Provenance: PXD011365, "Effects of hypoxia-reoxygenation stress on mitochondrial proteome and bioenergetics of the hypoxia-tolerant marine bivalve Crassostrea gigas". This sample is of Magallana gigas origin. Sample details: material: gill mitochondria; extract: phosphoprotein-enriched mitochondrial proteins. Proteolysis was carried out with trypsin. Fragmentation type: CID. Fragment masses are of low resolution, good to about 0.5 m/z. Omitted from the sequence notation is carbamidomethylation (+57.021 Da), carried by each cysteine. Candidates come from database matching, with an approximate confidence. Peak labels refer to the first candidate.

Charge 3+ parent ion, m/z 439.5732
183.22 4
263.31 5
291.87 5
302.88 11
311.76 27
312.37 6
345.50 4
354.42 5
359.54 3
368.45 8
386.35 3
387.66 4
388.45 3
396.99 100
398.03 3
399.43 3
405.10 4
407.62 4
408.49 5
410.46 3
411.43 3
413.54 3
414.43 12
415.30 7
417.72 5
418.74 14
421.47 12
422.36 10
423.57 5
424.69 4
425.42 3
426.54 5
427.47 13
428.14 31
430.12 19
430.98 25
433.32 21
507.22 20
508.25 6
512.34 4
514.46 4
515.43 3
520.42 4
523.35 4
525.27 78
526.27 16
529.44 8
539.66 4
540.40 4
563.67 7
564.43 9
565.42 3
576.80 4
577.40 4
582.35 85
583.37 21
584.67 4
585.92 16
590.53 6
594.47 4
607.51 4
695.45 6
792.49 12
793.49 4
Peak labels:
y6: 582.35
y7: 695.45
b6^2: 311.76
b11^2: 529.44
b12^2: 585.92
b6-H2O^2: 302.88
y8^2 or b8^2: 396.99
b5-H2O or y5-H2O: 507.22
b5 or y5: 525.27
y8 or b8: 792.49
y6+i: 583.37
First choice: HTTGQPLGGHAIK
Match confidence: near certain, 99%
Next best: n/a
Theoretical neutral mass: 1315.6997 Da; Matched intensity: 51%